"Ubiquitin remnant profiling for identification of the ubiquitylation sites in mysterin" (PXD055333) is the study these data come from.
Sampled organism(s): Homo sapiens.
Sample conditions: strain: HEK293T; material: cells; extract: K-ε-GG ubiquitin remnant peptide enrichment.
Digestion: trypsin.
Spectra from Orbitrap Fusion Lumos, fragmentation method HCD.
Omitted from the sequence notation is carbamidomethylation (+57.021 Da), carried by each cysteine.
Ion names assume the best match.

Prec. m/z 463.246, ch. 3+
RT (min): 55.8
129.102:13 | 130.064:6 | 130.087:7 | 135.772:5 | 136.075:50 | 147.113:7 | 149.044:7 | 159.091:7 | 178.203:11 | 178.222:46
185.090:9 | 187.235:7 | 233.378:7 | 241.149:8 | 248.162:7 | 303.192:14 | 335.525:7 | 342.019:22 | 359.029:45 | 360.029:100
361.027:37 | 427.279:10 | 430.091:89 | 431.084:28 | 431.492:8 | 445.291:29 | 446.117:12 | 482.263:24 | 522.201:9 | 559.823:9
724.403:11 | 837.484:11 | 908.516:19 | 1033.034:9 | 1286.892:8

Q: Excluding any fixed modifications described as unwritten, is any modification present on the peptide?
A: Yes; a diglycine remnant of ubiquitin on K8.

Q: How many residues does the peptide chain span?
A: Residue count: 12.

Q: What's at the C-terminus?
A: K, that is, lysine.

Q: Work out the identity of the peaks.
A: 136.075 is Imm-Y; 482.263 is y4; 908.516 is y7; 129.102 is y1-H2O; 724.403 is y5; 837.484 is y6; 147.113 is y1; 130.087 is y1-NH3; 248.162 is y2

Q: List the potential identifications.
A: {"GGYTTALK[GG]SFTK": "99%"}

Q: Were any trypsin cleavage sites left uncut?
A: Count: 0.

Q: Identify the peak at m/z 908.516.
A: At m/z 908.516: y7, corresponding to the last 7 residues (ALKSFTK), charge 1+.

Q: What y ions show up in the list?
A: y1, y2, y4, y5, y6 and y7.